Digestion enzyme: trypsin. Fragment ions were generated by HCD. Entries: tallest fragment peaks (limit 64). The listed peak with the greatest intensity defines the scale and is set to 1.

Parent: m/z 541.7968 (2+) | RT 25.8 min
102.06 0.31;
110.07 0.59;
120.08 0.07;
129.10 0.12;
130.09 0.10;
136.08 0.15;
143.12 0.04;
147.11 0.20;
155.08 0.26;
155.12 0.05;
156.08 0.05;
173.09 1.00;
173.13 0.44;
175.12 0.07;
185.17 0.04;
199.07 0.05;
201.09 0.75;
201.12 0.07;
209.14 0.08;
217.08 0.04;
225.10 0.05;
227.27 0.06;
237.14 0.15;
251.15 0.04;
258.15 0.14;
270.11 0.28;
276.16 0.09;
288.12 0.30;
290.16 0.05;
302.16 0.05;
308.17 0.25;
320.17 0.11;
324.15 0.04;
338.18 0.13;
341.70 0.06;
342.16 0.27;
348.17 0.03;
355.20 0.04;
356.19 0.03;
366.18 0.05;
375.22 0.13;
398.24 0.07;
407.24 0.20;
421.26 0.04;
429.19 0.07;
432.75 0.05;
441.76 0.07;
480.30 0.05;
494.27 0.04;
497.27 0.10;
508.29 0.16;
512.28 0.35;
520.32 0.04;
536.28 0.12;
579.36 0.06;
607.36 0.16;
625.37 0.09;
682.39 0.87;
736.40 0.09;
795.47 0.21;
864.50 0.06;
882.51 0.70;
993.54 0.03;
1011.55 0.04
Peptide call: AESIGIHVEK, 0.99
Mods: none; Formula: C47H79N13O16; Calculated mass: 1081.5768 Da; Mass error: +2.1 ppm; Matched intensity: 79%; Backbone bonds with an ion: 9 of 9; Precursor neutral mass: 1081.579 Da; Cleavage: one end was not made by the enzyme; Residues whose order the peaks leave open: none
Identified fragments: imm E (102.06) | imm H (110.07) | y1-18 (129.10) | y1-17 (130.09) | y1 (147.11) | a2 (173.09) | internal SI-28 (173.13) | internal ES-18 (199.07) | b2 (201.09) | internal SI (201.12) | internal HV-28 (209.14) | internal ES (217.08) | internal HV (237.14) | internal IH (251.15) | y2-18 (258.15) | b3-18 (270.11) | y2 (276.16) | b3 (288.12) | internal GIH (308.17) | y6^2 (341.70) | internal HVE-18 (348.17) | internal HVE (366.18) | y3 (375.22) | y7^2 (398.24) | internal GIHV (407.24) | internal IGIH (421.26) | y8-18^2 (432.75) | y8^2 (441.76) | y4-18 (494.27) | y9-18^2 (497.27) | y4 (512.28) | y5-18 (607.36) | y5 (625.37) | y6 (682.39) | y7 (795.47) | y8-18 (864.50) | y8 (882.51) | y9-18 (993.54) | y9 (1011.55)